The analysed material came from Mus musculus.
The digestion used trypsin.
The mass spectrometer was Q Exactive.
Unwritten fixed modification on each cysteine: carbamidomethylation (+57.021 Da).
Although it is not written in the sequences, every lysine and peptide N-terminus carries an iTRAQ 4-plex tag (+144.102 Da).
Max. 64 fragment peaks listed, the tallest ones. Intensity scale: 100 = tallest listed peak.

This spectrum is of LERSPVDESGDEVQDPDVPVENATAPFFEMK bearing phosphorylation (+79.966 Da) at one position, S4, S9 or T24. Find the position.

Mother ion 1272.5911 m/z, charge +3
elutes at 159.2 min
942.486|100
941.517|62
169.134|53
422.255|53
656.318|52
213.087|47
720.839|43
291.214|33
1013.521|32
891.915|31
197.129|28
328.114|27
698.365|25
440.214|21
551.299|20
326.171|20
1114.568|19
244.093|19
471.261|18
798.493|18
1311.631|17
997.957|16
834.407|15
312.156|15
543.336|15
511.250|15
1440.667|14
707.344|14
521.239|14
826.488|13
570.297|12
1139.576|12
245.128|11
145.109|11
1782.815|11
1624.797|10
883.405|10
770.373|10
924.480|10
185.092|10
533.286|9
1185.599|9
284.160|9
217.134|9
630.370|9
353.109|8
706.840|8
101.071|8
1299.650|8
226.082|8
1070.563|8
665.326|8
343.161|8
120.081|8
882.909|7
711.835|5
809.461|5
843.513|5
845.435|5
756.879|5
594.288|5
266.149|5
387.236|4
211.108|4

So it is S9: LERSPVDES[Phospho]GDEVQDPDVPVENATAPFFEMK. The signal assigned to b7²⁺ at 471.261, b6 at 826.488 and b7 at 941.517 is compatible with S9 and not with S4. What is seen for y8 at 1114.568, y9 at 1185.599 and y13 at 1624.797 fits S9 and does not fit T24.

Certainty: 99%
Ions assigned: 101.071 = immonium Q; 120.081 = immonium F; 145.109 = intact tag; 169.134 = int(PV-CO); 185.092 = int(SP); 197.129 = int(PV); 213.087 = int(DP); 217.134 = int(PF-CO); 244.093 = int(QD); 245.128 = int(PF); 266.149 = int(SPV-H2O); 284.160 = int(SPV); 291.214 = y1; 312.156 = int(PVD); 326.171 = int(PVE); 328.114 = int(DPD); 343.161 = int(VQD); 387.236 = b2; 422.255 = y2; 440.214 = int(VQDP); 471.261 = b7²⁺; 511.250 = int(PVENA); 521.239 = int(PFFE); 533.286 = y3-H2O; 543.336 = b3; 551.299 = y3; 570.297 = b9-H3PO4²⁺; 630.370 = b4; 656.318 = b11-H3PO4²⁺; 698.365 = y4; 720.839 = b12-H3PO4²⁺; 770.373 = b13-H3PO4²⁺; 798.493 = a6; 809.461 = b6-NH3; 826.488 = b6; 834.407 = b14-H3PO4²⁺; 845.435 = y5; 891.915 = b15-H3PO4²⁺; 924.480 = b7-NH3; 941.517 = b7; 942.486 = y6; 997.957 = b17-H3PO4²⁺; 1013.521 = y7; 1070.563 = b8; 1114.568 = y8; 1185.599 = y9; 1299.650 = y10; 1311.631 = b11-H3PO4; 1440.667 = b12-H3PO4; 1624.797 = y13; 1782.815 = b15-H3PO4